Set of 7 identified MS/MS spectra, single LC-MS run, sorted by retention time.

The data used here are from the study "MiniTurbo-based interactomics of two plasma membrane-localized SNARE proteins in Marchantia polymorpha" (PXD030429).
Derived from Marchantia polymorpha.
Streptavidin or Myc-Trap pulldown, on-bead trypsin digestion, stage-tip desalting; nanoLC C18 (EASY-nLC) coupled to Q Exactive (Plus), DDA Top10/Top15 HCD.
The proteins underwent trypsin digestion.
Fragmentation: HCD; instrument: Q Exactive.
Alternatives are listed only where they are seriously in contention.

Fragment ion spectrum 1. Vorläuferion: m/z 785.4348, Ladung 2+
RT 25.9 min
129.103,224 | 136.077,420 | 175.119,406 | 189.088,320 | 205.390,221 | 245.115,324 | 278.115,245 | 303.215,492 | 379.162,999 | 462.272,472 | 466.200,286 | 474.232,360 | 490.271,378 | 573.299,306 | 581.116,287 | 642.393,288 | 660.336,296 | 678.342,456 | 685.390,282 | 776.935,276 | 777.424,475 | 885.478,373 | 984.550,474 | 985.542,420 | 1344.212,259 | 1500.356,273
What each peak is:
303.215: y2
984.550: y8
175.119: y1
885.478: y7
642.393: y5
685.390: b6
Possible identities:
1. KTQEVVNEPLEKR 0.90

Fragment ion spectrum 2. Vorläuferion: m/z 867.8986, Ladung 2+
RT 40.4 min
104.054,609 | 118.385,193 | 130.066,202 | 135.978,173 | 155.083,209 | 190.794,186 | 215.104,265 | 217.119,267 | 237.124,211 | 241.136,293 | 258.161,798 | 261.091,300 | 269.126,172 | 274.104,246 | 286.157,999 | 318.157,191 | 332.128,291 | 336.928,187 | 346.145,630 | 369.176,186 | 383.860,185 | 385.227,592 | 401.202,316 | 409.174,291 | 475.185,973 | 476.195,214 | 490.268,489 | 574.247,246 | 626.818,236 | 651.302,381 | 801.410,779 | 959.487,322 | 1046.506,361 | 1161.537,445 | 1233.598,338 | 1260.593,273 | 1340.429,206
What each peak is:
475.185: b4
801.410: y8
346.145: b3
104.054: imm M
1161.537: y12
1046.506: y11
959.487: y10
401.202: y8++
332.128: int. AME
1260.593: y13
215.104: b2
574.247: b5
Possible identities:
1. (+42.01)-TAMEVDSGTPGGADKEK 0.90
Protein: H/ACA ribonucleoprotein complex subunit 2 (AXG93_1962s1750, A0A176WDK1)

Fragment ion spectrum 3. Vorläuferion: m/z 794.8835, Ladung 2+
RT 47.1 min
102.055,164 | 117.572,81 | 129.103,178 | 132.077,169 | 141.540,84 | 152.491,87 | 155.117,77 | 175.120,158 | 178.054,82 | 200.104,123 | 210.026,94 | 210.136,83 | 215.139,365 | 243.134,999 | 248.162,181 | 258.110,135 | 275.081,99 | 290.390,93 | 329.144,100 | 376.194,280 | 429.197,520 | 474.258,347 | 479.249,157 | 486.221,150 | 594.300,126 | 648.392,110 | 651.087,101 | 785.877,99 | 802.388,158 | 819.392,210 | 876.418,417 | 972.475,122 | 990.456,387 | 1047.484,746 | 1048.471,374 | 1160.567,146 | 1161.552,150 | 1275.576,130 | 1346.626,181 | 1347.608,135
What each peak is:
243.134: b2
1047.484: y11
429.197: b4
876.418: y9
990.456: y10
215.139: a2
376.194: y3
819.392: y8
1346.626: y14
102.055: imm E
175.120: y1
1160.567: y12
1275.576: y13
785.877: parent-H2O++
Possible identities:
1. IEADLGNGGGSLESNR 0.99

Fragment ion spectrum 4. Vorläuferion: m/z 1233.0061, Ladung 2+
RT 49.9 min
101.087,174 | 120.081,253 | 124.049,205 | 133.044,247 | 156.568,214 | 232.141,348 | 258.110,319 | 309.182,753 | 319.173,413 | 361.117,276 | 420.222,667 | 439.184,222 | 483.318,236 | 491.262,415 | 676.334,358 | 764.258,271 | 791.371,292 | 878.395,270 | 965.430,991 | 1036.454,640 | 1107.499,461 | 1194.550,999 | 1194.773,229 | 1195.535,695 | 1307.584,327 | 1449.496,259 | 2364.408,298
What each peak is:
1194.550: y13
965.430: y10
420.222: y4
1036.454: y11
1107.499: y12
491.262: y5
319.173: y3
676.334: y7
232.141: y2
258.110: b3-H2O
791.371: y8
361.117: int. C(+57.02)AE
878.395: y9
133.044: imm C(cam)
439.184: b4
Possible identities:
1. SSTYC(+57.02)AEDDEISAASSDNAATSGR 0.99
Protein: Elongation factor G, mitochondrial (Mp_1g01140, A0AAF6AK77)

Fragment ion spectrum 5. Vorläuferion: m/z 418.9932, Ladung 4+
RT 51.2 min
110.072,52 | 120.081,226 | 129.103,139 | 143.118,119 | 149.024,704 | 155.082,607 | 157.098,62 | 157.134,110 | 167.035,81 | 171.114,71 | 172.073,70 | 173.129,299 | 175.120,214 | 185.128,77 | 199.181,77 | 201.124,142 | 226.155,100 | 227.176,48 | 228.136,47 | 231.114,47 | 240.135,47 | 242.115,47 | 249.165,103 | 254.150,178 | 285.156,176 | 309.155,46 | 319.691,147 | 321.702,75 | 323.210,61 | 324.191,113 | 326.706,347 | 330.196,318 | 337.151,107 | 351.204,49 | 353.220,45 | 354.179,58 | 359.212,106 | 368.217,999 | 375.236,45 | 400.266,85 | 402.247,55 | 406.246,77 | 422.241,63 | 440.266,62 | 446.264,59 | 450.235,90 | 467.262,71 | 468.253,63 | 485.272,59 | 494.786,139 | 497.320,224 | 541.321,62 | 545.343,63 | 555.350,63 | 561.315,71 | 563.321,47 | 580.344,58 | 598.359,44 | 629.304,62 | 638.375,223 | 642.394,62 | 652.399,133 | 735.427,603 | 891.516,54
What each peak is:
368.217: y6++
155.082: int. PG
735.427: y6
330.196: y9+++
173.129: int. LS-CO
638.375: y5
175.120: y1
254.150: int. PGV
285.156: b3
319.691: y5++
201.124: int. LS
494.786: y9++
129.103: int. GV-CO
143.118: a2
359.212: y10+++
561.315: int. PPTHK
171.114: b2
467.262: b5-H2O
172.073: int. GN
468.253: b5-NH3
157.098: int. GV
541.321: y4
446.264: y8++
485.272: b5
580.344: b6-H2O
891.516: y8
110.072: imm H
351.204: int. PGVP
228.136: int. NL
242.115: int. SPG
598.359: b6
Possible identities:
1. LGNLSLSPGVPPTHKR 0.99
Protein: Uncharacterized protein (AXG93_3253s1090, A0A176WQE4)

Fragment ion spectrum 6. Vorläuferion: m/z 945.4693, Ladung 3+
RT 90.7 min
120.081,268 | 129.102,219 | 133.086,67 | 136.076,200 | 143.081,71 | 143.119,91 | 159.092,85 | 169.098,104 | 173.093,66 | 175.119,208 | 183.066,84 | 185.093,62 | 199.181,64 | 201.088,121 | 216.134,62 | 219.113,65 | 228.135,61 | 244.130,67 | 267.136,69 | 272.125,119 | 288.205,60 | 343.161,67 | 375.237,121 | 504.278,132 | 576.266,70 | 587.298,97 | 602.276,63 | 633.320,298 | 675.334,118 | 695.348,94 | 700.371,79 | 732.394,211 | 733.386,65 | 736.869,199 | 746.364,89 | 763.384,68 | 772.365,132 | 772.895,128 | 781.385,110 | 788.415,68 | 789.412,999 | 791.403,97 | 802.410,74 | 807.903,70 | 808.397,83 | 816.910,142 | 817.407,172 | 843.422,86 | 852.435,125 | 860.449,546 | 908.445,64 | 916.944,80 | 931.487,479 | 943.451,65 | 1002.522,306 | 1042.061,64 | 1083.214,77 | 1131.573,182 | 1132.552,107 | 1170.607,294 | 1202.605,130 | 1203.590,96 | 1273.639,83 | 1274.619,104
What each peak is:
789.412: y7
860.449: y8
931.487: y9
1002.522: y10
633.320: y5
120.081: imm F
732.394: y6
175.119: y1
736.869: b14-H2O++
1131.573: y11
817.407: b16++ 13C
816.910: b16++
504.278: y4
1202.605: y12
852.435: b17++
375.237: y3
201.088: int. AE
272.125: int. AAE
675.334: b6
781.385: b15++
695.348: b13++
843.422: y8-NH3
1273.639: y13
808.397: b16-NH3++
916.944: b18++
143.081: int. AA
807.903: b16-H2O++
576.266: b5
788.415: b7
343.161: int. AAAE
244.130: y4-NH3++
173.093: int. TA
219.113: b2
908.445: b18-NH3++
228.135: int. AGV
288.205: y2
Possible identities:
1. FAEDLVLKDSAAETAAAEAAAGVEESIR 0.90

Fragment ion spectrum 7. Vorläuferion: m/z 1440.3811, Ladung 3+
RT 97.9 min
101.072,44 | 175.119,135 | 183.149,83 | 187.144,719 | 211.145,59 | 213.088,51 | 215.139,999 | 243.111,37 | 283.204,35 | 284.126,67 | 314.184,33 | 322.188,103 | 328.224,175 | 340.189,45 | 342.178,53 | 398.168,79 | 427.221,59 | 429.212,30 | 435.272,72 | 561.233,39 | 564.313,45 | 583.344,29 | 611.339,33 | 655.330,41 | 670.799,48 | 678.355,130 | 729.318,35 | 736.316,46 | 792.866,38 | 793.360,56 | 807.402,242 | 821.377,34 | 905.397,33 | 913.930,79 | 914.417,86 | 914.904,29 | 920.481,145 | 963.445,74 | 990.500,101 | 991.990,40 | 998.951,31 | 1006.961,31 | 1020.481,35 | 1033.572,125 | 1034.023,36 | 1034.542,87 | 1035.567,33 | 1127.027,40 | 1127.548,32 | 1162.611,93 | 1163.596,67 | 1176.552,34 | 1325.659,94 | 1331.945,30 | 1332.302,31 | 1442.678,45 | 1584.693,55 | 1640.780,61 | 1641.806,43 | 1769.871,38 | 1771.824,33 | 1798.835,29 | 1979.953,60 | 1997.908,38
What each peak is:
215.139: b2
187.144: a2
807.402: y6
328.224: b3
920.481: y7
175.119: y1
678.355: y5
1033.572: y8
322.188: y2
990.500: y16++
1325.659: y10
1162.611: y9
183.149: int. LP-CO
398.168: int. PDAN
435.272: y3
284.126: int. PDA
211.145: int. LP
427.221: int. SPIE
342.178: int. GANV
213.088: int. PD
564.313: y4
340.189: int. PIE
101.072: imm Q
655.330: int. PIESLD
561.233: int. PDANY
1769.871: y14
243.111: int. GAN
1034.023: y17++
1020.481: b19++
611.339: b6
1798.835: b16
583.344: a6
Possible identities:
1. TLLPDANYSVEQHQAMIGANVSPIESLDYELIENELFR 0.90